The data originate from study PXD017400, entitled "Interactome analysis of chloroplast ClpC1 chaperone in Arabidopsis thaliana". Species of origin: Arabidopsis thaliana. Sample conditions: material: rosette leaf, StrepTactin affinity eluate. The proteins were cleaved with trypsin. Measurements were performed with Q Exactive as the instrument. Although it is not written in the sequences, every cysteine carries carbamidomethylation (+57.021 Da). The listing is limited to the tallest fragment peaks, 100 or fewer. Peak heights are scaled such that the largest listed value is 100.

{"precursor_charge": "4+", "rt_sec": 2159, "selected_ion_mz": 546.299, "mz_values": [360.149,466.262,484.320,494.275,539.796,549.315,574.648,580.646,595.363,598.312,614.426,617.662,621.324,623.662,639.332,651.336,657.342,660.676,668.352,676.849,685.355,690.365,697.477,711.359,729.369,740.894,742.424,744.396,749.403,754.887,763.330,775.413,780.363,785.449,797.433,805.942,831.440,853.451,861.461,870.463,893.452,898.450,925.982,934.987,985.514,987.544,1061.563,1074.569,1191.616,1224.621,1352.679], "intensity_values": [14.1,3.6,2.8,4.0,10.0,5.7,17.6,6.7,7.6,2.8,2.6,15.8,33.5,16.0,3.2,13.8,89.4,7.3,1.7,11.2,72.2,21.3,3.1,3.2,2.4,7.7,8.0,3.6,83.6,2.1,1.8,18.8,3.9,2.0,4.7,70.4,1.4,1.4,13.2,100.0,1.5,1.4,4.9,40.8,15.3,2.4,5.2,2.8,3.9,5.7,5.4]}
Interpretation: LVTEELKQYFRPEFLNR 99%
Molecular formula: C101H156N26O28 | Monoisotopic mass: 2181.1582 Da | Matched intensity: 83% | Neutral mass: 2181.167 Da | Stretches of unproven order: P12-E13, F14-R17
Fragment ions: y4 (549.32); y6 (775.41); y7(2+) (466.26); y8(2+) (539.80); y9(2+) (621.32); y10(2+) (685.36); y11(2+) (749.40); y12(2+) (805.94); y13(2+) (870.46); y13(3+) (580.65); y14(2+) (934.99); y14(3+) (623.66); y15(2+) (985.51); y15(3+) (657.34); y16(3+) (690.37); y8-17 (1061.56); y9-17 (1224.62); y10-17 (1352.68); y10-17(2+) (676.85); y11-17(2+) (740.89); y12-17(2+) (797.43); y13-18(2+) (861.46); y14-18(2+) (925.98); b12-17(2+) (744.40)